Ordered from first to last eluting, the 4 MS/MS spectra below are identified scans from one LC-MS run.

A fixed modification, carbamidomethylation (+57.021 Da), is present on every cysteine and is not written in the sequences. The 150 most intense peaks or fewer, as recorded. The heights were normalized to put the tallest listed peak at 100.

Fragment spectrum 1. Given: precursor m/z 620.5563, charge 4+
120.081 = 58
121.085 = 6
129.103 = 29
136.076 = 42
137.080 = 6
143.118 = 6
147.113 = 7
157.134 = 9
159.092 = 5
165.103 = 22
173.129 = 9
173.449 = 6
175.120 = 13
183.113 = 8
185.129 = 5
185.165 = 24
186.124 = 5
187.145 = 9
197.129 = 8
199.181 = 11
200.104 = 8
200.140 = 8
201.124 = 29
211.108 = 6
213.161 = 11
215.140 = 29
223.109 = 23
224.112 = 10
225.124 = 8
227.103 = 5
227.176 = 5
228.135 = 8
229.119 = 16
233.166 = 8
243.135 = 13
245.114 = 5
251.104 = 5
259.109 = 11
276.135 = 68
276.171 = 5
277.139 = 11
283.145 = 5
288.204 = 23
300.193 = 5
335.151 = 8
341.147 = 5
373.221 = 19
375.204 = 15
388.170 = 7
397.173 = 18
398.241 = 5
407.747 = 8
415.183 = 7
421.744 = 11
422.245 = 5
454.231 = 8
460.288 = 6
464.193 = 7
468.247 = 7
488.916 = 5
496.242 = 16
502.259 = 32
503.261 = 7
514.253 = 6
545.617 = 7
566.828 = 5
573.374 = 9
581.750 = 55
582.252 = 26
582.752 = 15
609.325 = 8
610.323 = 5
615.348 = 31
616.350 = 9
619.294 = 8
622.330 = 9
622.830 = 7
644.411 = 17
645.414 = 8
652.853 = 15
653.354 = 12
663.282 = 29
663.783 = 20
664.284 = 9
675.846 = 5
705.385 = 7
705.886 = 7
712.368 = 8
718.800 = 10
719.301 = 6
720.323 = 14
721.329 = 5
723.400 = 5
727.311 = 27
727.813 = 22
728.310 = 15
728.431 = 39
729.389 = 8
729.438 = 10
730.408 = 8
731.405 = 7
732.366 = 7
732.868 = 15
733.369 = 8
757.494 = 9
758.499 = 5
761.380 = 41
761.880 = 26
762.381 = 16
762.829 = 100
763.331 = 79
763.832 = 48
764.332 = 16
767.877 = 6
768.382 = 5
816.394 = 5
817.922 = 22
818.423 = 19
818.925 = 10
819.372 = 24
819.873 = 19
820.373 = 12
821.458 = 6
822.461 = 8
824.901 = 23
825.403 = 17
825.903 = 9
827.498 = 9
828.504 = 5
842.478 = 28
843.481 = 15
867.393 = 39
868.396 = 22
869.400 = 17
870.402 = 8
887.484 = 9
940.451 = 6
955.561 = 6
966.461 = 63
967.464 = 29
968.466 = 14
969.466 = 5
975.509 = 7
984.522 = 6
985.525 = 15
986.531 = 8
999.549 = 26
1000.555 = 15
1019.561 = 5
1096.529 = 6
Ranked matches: {"FKLPENLIAQYPSENRDECR": "almost certain, 99%"}
Bonds covered: 11 of 19
Observed mass: 2478.196 Da
Residues the ladder does not order: F1-K2, L3-E5, P12-D17
Interpreted peaks: 120.081 = imm. F, 121.085 = imm. F isotope, 136.076 = imm. Y, 137.080 = imm. Y isotope, 175.120 = y1+, 186.124 = b3-H2O++, 276.171 = b2+, 335.151 = y2+, 341.147 = PEN internal, 388.170 = y9+++, 421.744 = b7++, 422.245 = b7++ isotope, 454.231 = LPEN internal, 464.193 = y3+, 581.750 = y9++, 582.252 = y9++ isotope, 582.752 = y9++ 2nd isotope, 615.348 = b5+, 616.350 = b5+ isotope, 663.282 = y10++, 663.783 = y10++ isotope, 664.284 = y10++ 2nd isotope, 712.368 = b6-NH3+, 718.800 = y11-NH3++, 719.301 = y11-NH3++ isotope, 727.311 = y11++, 727.813 = y11++ isotope, 728.310 = y11++ 2nd isotope, 729.389 = b6+, 762.829 = y12++, 763.331 = y12++ isotope, 763.832 = y12++ 2nd isotope, 764.332 = y12++ 3rd isotope, 819.372 = y13++, 819.873 = y13++ isotope, 820.373 = y13++ 2nd isotope, 842.478 = b7+, 843.481 = b7+ isotope, 867.393 = y14-NH3++, 955.561 = b8+

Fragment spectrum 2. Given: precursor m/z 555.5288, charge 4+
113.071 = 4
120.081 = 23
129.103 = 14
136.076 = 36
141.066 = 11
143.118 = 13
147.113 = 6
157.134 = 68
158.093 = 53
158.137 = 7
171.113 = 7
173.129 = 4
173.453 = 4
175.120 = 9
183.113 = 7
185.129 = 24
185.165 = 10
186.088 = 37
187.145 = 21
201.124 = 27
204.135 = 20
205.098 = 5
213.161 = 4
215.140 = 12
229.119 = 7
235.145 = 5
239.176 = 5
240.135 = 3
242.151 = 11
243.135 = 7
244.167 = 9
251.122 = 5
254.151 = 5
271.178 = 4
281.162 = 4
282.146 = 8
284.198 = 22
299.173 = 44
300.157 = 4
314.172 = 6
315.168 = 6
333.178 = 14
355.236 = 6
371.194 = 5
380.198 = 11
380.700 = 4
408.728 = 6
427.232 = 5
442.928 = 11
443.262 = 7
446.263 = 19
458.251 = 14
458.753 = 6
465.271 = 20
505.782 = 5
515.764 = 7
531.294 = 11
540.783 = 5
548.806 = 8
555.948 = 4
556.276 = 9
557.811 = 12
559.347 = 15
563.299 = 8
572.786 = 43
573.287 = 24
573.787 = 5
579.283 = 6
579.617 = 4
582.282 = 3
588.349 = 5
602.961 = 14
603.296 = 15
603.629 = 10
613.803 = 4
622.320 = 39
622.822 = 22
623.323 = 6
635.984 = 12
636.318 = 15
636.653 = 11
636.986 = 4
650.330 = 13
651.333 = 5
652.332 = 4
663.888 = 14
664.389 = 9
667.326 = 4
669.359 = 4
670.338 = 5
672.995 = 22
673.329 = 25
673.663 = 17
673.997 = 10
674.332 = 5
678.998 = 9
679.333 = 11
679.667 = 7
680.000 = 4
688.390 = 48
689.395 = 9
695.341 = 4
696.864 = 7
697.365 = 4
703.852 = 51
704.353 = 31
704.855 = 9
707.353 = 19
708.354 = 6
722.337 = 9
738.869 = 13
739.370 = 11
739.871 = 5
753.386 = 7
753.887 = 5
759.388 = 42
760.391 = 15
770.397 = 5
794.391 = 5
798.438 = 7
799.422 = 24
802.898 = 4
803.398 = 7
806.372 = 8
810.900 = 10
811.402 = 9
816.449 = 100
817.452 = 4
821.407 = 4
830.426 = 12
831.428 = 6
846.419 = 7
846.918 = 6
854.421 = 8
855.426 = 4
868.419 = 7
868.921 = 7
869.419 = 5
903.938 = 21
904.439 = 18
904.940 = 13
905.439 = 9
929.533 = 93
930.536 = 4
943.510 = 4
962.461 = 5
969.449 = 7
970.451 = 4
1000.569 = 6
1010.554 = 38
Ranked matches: {"ALEVAMQHLEKDFGSGTVMR": "almost certain, 99%"}
Bonds covered: 14 of 19
Observed mass: 2218.086 Da
Residues the ladder does not order: A1-L2, E10-K11, G16-M19
Interpreted peaks: 120.081 = imm. F, 157.134 = a2+, 158.093 = y1-NH3+, 158.137 = a2+ isotope, 175.120 = y1+, 185.129 = b2+, 282.146 = EVA-H2O internal, 300.157 = EVA internal, 314.172 = b3+, 563.299 = y5+, 579.283 = y15+++, 579.617 = y15+++ isotope, 602.961 = y16+++, 603.296 = y16+++ isotope, 603.629 = y16+++ 2nd isotope, 613.803 = y11++, 635.984 = y17+++, 636.318 = y17+++ isotope, 636.653 = y17+++ 2nd isotope, 636.986 = y17+++ 3rd isotope, 650.330 = y6+, 651.333 = y6+ isotope, 652.332 = y6+ 2nd isotope, 670.338 = y12++, 678.998 = y18+++, 679.333 = y18+++ isotope, 679.667 = y18+++ 2nd isotope, 680.000 = y18+++ 3rd isotope, 707.353 = y7+, 708.354 = y7+ isotope, 738.869 = y13++, 739.370 = y13++ isotope, 739.871 = y13++ 2nd isotope, 794.391 = y14-NH3++, 802.898 = y14++, 803.398 = y14++ isotope, 854.421 = y8+, 855.426 = y8+ isotope, 868.419 = y15++, 868.921 = y15++ isotope, 869.419 = y15++ 2nd isotope, 903.938 = y16++, 904.439 = y16++ isotope, 904.940 = y16++ 2nd isotope, 905.439 = y16++ 3rd isotope, 969.449 = y9+, 970.451 = y9+ isotope

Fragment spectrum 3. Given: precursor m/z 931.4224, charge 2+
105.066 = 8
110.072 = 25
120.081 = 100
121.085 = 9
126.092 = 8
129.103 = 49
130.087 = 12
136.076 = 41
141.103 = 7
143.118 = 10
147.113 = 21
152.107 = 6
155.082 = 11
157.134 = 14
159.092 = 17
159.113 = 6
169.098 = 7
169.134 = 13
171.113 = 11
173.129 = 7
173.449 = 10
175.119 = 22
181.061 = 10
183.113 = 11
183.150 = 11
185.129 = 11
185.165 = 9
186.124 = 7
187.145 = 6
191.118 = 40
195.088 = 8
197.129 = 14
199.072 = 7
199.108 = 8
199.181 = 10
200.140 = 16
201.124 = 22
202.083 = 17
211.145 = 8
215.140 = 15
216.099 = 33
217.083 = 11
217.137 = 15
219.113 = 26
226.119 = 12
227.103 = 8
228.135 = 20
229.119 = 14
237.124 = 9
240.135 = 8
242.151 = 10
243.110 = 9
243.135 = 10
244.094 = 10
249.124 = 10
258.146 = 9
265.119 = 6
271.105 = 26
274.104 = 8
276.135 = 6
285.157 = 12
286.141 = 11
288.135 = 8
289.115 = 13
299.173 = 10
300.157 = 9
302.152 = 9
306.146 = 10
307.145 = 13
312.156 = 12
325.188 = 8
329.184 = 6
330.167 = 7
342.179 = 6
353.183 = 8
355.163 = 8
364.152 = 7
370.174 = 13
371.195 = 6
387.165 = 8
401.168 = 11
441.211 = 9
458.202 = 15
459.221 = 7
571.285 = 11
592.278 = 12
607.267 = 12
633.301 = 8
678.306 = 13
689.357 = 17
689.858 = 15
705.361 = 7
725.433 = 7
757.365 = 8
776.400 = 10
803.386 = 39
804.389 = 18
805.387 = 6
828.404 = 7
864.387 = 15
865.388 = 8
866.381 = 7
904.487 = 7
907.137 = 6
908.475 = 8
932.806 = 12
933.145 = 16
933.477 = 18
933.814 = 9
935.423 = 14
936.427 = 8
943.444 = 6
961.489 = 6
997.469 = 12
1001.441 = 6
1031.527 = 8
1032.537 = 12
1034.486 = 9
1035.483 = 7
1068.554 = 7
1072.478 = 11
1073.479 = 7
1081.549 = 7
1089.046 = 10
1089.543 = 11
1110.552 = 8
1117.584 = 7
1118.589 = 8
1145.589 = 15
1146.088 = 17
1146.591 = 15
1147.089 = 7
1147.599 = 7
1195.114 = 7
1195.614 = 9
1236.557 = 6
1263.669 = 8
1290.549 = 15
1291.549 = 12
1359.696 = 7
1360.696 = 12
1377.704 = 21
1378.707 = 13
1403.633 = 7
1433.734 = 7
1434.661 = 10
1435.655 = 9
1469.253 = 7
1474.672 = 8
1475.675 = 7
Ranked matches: {"SNSVALSMADEWLAGHSS": "highly likely, 90%"}
Bonds covered: 11 of 17
Observed mass: 1860.830 Da
Residues the ladder does not order: S1-N2, S7-M8, D10-E11, G15-S18
Interpreted peaks: 110.072 = imm. H, 159.092 = imm. W, 202.083 = b2+, 271.105 = b3-H2O+, 289.115 = b3+, 370.174 = b4-H2O+, 387.165 = y4+, 441.211 = b5-H2O+, 458.202 = y5+, 459.221 = b5+, 571.285 = y6+, 757.365 = y7+, 1001.441 = y9+, 1072.478 = y10+, 1073.479 = y10+ isotope, 1290.549 = y12+, 1291.549 = y12+ isotope, 1403.633 = y13+, 1474.672 = y14+, 1475.675 = y14+ isotope
Probably mixed in: SQLDALVKENNFPTSDVAWANCWK, 3+, precursor 931.78. Ions: 147.113 = y1+, 216.099 = b2+, 329.184 = b3+, 607.267 = y4+, 678.306 = y5+, 864.387 = y6+, 935.423 = y7+, 1034.486 = y8+, 1236.557 = y10+, 1359.696 = b12+, 1434.661 = y12+

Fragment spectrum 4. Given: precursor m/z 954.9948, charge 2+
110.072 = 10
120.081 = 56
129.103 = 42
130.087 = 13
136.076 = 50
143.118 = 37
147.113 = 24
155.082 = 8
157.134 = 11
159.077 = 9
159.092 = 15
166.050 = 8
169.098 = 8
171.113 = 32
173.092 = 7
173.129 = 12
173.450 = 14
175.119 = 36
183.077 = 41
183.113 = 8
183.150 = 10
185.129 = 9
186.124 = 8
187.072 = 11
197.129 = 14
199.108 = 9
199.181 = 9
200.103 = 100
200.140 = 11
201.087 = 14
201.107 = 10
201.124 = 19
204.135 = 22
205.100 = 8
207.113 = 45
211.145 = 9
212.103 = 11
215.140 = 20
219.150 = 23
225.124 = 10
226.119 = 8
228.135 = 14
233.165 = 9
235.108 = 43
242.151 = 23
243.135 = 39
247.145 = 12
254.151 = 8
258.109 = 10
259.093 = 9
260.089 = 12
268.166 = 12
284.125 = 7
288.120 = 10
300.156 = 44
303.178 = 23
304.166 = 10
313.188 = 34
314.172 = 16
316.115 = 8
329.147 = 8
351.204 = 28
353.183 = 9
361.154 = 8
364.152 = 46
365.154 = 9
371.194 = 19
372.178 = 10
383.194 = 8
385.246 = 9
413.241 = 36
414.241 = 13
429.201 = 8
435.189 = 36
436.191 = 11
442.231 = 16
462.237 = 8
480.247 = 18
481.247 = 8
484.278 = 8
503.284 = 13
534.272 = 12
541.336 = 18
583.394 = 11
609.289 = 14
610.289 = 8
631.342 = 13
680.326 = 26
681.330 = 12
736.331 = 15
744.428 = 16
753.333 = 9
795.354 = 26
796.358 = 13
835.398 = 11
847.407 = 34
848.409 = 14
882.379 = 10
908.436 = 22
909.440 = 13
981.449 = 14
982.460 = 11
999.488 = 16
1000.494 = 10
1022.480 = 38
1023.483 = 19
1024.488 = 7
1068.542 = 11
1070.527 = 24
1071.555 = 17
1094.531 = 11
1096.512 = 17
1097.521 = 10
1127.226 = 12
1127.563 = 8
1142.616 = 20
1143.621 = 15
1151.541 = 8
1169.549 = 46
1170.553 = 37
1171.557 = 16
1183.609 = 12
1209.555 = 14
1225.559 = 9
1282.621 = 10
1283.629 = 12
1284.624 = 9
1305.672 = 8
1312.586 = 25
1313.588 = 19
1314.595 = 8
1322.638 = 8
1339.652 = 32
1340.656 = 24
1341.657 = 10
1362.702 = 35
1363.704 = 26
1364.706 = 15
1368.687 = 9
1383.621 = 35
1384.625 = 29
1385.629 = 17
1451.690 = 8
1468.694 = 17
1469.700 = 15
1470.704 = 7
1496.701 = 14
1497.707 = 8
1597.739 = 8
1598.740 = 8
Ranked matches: {"LQEGINALAGYSEIFQR": "highly likely, 90%"}
Bonds covered: 8 of 16
Observed mass: 1907.975 Da
Residues the ladder does not order: L1-Q2, G4-I5, N6-A7, G10-F15
Interpreted peaks: 120.081 = imm. F, 136.076 = imm. Y, 175.119 = y1+, 225.124 = b2-NH3+, 242.151 = b2+, 303.178 = y2+, 353.183 = b3-H2O+, 371.194 = b3+, 999.488 = y8+, 1000.494 = y8+ isotope, 1070.527 = y9+, 1183.609 = y10+, 1368.687 = y12+
Probably mixed in: AQIEEGLFNLDAEEFGK, 2+, precursor 955.46. Ions: 147.113 = y1+, 200.103 = b2+, 204.135 = y2+, 313.188 = b3+, 351.204 = y3+, 442.231 = b4+, 480.247 = y4+, 609.289 = y5+, 680.326 = y6+, 795.354 = y7+, 908.436 = y8+, 1022.480 = y9+, 1169.549 = y10+, 1339.652 = y12+, 1468.694 = y13+, 1597.739 = y14+

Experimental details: The digest was prepared with trypsin. Precursors were fragmented using HCD; instrument: Orbitrap Fusion Lumos.